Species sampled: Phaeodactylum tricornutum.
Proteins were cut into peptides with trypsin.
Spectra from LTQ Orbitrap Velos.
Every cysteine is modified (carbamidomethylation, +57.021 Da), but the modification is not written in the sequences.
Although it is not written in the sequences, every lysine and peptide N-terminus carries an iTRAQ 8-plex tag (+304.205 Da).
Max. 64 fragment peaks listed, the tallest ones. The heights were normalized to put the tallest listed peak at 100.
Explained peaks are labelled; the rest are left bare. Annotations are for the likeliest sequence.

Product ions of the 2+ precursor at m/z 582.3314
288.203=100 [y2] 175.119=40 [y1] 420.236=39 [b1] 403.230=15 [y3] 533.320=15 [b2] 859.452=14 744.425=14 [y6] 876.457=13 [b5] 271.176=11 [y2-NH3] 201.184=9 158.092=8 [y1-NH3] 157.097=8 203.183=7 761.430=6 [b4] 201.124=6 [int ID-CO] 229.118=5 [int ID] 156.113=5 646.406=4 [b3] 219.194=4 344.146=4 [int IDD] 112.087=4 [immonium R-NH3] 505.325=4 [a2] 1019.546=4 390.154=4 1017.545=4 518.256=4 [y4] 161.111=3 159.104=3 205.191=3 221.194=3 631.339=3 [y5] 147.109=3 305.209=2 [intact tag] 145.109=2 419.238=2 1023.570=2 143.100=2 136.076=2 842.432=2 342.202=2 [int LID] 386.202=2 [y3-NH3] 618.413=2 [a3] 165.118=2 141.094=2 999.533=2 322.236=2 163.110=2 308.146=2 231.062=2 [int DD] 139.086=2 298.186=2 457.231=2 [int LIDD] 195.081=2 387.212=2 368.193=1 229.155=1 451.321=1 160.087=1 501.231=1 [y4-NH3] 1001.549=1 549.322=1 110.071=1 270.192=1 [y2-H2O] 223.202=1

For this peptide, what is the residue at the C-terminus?
The residue is arginine (R).

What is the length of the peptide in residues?
7 residues in total.

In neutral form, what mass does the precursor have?
Result 1162.648 Da; calc: (m/z − 1.00728) × 2.

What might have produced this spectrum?
DLIDDLR
Est. probability: 0.99

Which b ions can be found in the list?
b1, b2, b3, b4 and b5.

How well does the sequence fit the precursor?
Calculation gives m/z 582.3323, hence an error of -1.6 ppm.

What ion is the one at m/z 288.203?
The ion observed at m/z 288.203 is y2. It represents the last 2 residues (LR), charge 1+.